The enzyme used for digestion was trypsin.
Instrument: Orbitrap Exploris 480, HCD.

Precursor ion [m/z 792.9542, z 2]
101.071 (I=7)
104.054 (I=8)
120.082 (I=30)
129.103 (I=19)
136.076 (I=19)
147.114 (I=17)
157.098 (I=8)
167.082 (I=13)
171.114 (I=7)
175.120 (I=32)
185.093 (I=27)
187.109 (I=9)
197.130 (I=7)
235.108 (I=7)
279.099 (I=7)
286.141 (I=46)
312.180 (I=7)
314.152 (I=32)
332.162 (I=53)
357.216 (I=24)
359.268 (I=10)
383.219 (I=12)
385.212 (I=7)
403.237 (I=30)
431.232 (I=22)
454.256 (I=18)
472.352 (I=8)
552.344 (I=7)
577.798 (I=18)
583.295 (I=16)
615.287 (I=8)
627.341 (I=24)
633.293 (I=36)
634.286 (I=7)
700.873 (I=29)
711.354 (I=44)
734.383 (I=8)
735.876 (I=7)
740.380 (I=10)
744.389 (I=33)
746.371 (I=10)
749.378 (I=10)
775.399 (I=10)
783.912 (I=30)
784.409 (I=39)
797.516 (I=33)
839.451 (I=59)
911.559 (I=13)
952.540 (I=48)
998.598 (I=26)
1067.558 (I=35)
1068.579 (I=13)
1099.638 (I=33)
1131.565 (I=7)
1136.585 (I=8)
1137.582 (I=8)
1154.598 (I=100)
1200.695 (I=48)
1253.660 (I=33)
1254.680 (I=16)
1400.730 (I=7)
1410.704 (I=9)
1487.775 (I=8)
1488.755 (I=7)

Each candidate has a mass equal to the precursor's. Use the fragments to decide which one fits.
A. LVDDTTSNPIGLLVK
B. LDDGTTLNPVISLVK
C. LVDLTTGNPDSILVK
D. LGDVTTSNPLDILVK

D, that is, LGDVTTSNPLDILVK. Matched b and y ions stand at 3 for A, 2 for B, 3 for C and 11 for D.

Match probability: 99%
Peaks accounted for: 147.11 y1 +K; 359.27 y3 +LV; 472.35 y4 +I; 797.52 y7 +PLD; 911.56 y8 +N; 998.60 y9 +S; 1099.64 y10 +T; 1200.70 y11 +T; 171.11 b2 +LG; 286.14 b3 +D; 385.21 b4 +V; 129.10 y1-H2O; 357.22 a4